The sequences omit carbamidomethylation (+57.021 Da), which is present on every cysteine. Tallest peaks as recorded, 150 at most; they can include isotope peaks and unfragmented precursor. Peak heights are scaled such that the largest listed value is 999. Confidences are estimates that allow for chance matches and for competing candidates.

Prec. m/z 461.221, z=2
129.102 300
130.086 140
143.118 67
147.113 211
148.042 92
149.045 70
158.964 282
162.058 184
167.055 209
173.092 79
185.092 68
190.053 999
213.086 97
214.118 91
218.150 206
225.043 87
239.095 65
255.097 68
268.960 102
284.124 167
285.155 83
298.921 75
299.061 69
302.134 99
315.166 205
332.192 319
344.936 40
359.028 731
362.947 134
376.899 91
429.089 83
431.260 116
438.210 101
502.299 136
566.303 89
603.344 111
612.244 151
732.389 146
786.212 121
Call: (+42.01)-M(+15.99)ETAVNAK (high)
Calculated mass: 920.4273 Da | Explained intensity: 56% | Cleavages seen: 7 of 7 | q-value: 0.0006 | Taxon: Rattus norvegicus
Explained peaks: 129.102 y1-H2O, 130.086 y1-NH3, 147.113 y1, 162.058 a1, 173.092 int TA, 190.053 b1, 214.118 int VN, 218.150 y2, 255.097 b2-CH4SO, 284.124 int ETA-H2O, 285.155 int AVN, 302.134 int ETA, 315.166 y3-NH3, 332.192 y3, 431.260 y4, 502.299 y5, 603.344 y6, 732.389 y7

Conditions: The material is from Rattus norvegicus. Scent marks, urine or clitoral gland extracts diluted in 25 mM ammonium bicarbonate, in-solution trypsin digestion; nanoLC C18 (50 cm) 3-40% acetonitrile gradient, Q Exactive or Q Exactive HF, DDA top-10 HCD, label-free quantification. Conditions of this sample: method: nanoLC-MS/MS, data-dependent acquisition, label-free. Protein digestion was performed with trypsin.